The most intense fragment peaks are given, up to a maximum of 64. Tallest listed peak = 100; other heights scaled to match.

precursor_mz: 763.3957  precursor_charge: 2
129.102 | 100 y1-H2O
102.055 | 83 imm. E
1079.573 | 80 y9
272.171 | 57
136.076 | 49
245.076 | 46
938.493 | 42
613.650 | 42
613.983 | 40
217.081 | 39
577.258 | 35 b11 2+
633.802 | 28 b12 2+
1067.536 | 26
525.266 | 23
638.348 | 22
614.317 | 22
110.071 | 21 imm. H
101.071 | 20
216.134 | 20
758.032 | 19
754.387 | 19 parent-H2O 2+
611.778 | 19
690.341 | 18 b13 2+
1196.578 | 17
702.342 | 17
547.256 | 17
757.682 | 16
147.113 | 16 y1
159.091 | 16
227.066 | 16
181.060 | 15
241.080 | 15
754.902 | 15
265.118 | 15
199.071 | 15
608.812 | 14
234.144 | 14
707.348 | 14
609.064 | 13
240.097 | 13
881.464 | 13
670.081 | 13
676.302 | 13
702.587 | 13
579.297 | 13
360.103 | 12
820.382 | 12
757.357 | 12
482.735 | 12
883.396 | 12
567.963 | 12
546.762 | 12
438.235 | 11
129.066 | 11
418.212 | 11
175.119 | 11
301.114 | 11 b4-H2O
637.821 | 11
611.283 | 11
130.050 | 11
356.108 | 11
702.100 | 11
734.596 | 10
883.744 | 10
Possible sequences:
* GSSSKPDELHDIIK	90%
Modifications: none
Elemental formula: C65H108N18O24
Theoretical neutral mass: 1524.7784 Da
Precursor mass error: -1.0 ppm
Share of listed intensity explained: 29%
Bond coverage: 4 of 13
Observed mass: 1524.777 Da
Order not fixed by the main ion series: G1-K5, P6-D11
Probably mixed in: KQGQHQQQEEEGGSVLSGFSK [z=3] - y2 234.144, y4 438.235, y5 525.266, b5 579.297, y6 638.348, y10 938.493, y11 1067.536, y12 1196.578

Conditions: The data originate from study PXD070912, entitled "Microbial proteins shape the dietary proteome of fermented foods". Sample conditions: material: tempeh; extract: SDS lysate, S-Trap tryptic peptides. Proteins were subjected to digestion with trypsin. Acquisition: HCD on Orbitrap Exploris 480.